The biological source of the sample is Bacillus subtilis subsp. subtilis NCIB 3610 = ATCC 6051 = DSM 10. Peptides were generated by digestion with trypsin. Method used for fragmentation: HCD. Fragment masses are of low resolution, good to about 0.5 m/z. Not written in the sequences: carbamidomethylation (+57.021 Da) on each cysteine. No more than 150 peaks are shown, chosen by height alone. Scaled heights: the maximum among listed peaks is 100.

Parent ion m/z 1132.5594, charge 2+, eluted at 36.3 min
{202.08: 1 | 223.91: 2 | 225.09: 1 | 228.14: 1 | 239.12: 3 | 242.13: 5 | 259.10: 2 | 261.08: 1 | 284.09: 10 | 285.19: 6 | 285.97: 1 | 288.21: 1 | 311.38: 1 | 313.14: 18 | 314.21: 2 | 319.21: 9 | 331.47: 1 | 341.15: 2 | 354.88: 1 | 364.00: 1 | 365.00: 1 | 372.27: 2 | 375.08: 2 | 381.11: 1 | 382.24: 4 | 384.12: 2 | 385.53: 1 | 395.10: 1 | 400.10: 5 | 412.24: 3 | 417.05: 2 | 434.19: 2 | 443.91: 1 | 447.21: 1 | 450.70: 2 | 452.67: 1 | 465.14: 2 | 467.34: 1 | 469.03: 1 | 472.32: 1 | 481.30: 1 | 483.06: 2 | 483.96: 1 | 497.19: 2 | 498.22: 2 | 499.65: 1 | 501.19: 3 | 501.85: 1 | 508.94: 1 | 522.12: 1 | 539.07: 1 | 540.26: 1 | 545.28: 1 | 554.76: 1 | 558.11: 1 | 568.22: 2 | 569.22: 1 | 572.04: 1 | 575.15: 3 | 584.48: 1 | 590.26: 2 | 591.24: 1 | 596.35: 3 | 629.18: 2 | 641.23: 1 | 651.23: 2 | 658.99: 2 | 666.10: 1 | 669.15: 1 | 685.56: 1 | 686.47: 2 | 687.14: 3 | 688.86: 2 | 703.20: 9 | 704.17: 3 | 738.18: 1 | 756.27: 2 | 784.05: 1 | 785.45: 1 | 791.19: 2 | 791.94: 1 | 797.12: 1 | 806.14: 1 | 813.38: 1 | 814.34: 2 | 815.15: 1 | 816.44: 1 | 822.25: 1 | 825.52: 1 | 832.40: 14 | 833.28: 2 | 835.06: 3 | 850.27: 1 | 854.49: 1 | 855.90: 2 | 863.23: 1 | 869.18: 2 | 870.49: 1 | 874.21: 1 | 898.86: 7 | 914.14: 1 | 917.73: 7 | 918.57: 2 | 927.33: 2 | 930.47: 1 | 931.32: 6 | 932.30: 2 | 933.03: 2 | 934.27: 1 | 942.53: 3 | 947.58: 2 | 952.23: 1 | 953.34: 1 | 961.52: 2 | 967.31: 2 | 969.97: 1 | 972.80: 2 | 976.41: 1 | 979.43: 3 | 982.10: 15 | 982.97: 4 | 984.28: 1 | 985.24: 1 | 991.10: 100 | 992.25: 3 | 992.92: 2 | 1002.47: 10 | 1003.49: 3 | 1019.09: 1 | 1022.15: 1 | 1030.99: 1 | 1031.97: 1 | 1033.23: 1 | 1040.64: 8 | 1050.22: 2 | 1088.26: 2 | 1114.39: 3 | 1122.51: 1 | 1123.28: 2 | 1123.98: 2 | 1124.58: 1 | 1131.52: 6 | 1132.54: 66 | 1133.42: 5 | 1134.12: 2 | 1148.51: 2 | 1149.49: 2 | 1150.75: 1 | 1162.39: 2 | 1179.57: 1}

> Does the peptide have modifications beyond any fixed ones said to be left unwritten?
No, nothing to report.

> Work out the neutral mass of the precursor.
2263.104 Da, i.e. (m/z − 1.00728) × 2.

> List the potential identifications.
ALVPSGASTGEYEAVELRDGDK (prob. 0.99)

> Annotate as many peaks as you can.
991.10 y19^2, 982.10 y19-18^2, 832.40 y7, 284.09 b3, 1002.47 y9, 703.20 y6, 319.21 y3, 898.86 y17^2, 931.32 y8, 704.17 y6 M+1, 1114.39 y10-17, 1003.49 y9 M+1, 596.35 b7, 833.28 y7 M+1, 497.19 a6, 932.30 y8 M+1, 590.26 y5, 434.19 y4, 591.24 y5 M+1

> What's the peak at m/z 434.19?
Identity of m/z 434.19: y4 - the last 4 residues (DGDK), charge 1+.

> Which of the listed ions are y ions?
y3, y4, y5, y6, y7, y8, y9, y17 and y19.

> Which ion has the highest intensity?
mz=991.10; ion=y19^2; description=the last 19 residues (PSGASTGEYEAVELRDGDK), charge 2+